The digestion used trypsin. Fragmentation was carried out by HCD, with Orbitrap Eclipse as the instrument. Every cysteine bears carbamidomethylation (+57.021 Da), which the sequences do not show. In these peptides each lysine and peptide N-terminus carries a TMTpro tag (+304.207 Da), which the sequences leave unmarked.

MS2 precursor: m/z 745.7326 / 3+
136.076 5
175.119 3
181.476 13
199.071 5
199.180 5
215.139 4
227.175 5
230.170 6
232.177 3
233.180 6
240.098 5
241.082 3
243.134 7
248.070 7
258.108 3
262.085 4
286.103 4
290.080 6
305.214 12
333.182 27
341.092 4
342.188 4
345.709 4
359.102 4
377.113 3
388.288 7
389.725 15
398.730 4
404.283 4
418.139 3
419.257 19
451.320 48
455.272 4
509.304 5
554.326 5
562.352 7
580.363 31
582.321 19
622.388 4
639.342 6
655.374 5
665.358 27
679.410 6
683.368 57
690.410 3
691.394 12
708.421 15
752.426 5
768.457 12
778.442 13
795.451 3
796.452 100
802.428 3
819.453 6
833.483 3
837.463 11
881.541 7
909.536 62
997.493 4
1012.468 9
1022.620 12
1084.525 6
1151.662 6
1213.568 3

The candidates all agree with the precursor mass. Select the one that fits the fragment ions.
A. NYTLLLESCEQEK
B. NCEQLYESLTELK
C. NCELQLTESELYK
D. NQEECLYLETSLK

A, that is, NYTLLLESCEQEK. Count of matched b and y ions: 14 for A, 2 for B, 2 for C and 3 for D.

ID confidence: 99%
Peak identities: 796.45 is b4, 909.54 is b5, 683.37 is b3, 451.32 is y1, 580.36 is y2, 665.36 is b3-H2O, 419.26 is b1, 582.32 is b2, 708.42 is y3, 778.44 is b4-H2O, 768.46 is a4, 691.39 is y3-NH3, 1022.62 is b6, 305.21 is cleaved tag, 837.46 is y4, 562.35 is y2-H2O, 243.13 is internal-LE, 248.07 is internal-SC, 881.54 is a5, 290.08 is internal-CE, 1084.53 is y6, 819.45 is y4-H2O, 1151.66 is b7, 554.33 is a2, 655.37 is a3, 136.08 is imm. Y, 227.18 is internal-LL, 199.18 is internal-LL-CO, 240.10 is internal-EQ-H2O, 262.09 is internal-CE-CO, 997.49 is y5, 359.10 is internal-ESC-H2O, 215.14 is internal-TL, 345.71 is y3-H2O++, 690.41 is y3-H2O, 258.11 is internal-EQ, 377.11 is internal-ESC, 1213.57 is y7, 418.14 is internal-CEQ